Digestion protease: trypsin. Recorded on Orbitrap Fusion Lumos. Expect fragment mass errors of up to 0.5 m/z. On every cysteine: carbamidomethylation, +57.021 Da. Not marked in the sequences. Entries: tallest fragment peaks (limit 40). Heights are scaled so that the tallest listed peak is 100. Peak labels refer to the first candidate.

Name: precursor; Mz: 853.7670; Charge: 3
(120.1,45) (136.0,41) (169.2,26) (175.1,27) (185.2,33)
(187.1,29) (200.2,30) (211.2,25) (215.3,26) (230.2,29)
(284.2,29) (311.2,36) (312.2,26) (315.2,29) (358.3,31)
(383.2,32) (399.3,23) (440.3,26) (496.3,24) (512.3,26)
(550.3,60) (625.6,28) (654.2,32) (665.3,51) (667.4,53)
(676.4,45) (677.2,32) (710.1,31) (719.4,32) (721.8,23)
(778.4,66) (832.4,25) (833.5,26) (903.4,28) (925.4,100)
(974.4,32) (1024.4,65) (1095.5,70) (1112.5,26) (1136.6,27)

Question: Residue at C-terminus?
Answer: It is arginine (R).

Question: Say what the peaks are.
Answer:
175.1 y1
550.3 y4
665.3 y5
778.4 y6
925.4 y7
1024.4 y8
1095.5 y9
230.2 b2
512.3 b9++
1136.6 b10
676.4 b12++
667.4 b12-H2O++
120.1 Imm-F

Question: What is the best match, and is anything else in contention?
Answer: TQETLEHALLNTIAVFIDSCQR (prob. 0.99)

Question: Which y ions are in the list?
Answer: y1, y4, y5, y6, y7, y8 and y9.

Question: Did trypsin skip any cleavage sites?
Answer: No.

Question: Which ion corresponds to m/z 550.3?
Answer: The ion at m/z 550.3 is y4, corresponding to the last 4 residues (SCQR), charge 1+.